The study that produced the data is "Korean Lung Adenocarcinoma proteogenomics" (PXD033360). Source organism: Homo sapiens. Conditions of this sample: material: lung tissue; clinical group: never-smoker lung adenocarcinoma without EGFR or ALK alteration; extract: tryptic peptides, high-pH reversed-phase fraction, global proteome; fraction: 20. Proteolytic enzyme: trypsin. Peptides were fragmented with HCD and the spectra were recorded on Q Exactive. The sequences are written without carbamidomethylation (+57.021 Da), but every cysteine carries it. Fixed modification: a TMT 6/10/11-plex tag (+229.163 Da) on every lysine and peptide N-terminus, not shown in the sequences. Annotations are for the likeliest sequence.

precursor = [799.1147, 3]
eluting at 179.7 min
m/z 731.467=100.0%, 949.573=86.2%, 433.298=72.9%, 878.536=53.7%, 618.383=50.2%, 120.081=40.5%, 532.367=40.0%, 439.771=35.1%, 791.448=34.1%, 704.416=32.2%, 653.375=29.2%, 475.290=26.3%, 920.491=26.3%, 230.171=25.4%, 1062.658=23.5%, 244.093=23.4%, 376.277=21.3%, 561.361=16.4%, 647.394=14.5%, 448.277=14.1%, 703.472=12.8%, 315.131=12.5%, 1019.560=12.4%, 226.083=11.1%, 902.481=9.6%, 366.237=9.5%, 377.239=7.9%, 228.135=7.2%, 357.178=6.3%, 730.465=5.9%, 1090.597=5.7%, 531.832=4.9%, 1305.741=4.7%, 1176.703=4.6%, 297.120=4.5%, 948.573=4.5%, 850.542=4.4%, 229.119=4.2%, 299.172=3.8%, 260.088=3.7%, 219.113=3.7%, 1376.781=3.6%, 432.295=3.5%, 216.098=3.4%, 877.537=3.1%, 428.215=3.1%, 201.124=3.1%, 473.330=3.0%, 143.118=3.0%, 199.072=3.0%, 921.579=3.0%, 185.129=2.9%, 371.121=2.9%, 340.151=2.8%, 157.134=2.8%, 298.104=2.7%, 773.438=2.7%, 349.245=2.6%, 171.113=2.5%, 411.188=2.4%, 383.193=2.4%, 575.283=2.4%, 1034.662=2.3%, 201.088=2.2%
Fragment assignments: b_5 at 731.467; b_7 at 949.573; y_2 at 433.298; b_6 at 878.536; b_4 at 618.383; Imm-F at 120.081; y_3 at 532.367; y_6 at 791.448; y_5 at 704.416; y_7 at 920.491; cleaved tag at 230.171; b_8 at 1062.658; int NE at 244.093; y_1 at 376.277; b_3 at 561.361; y_4 at 647.394; b_2 at 448.277; a_5 at 703.472; int NEA at 315.131; y_8 at 1019.560; int NE-H2O at 226.083; y_7-H2O at 902.481; b_1 at 377.239; int IN at 228.135; int INE at 357.178; y_9 at 1090.597; b_10 at 1305.741; b_9 at 1176.703; int NEA-H2O at 297.120; a_6 at 850.542; int VE at 229.119; int AIN at 299.172; int SGD at 260.088; int FA at 219.113; b_11 at 1376.781; int NE-CO at 216.098; int AINE at 428.215; int VE-CO at 201.124; int LG-CO at 143.118; a_7 at 921.579; int AL at 185.129; int AL-CO at 157.134; y_6-H2O at 773.438; a_1 at 349.245; int LG at 171.113; a_8 at 1034.662; int EA at 201.088
Peptide call: FALGIFAINEAVESGDVGK
Probability: 0.99
Modified residues: only the fixed ones
Calculated monoisotopic mass: 2394.3201 Da
Error: +0.9 ppm
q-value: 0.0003
Protein: Ras GTPase-activating-like protein IQGAP1 (IQGAP1, P46940)
Measured neutral mass: 2394.322 Da
Order not shown by the fragments: none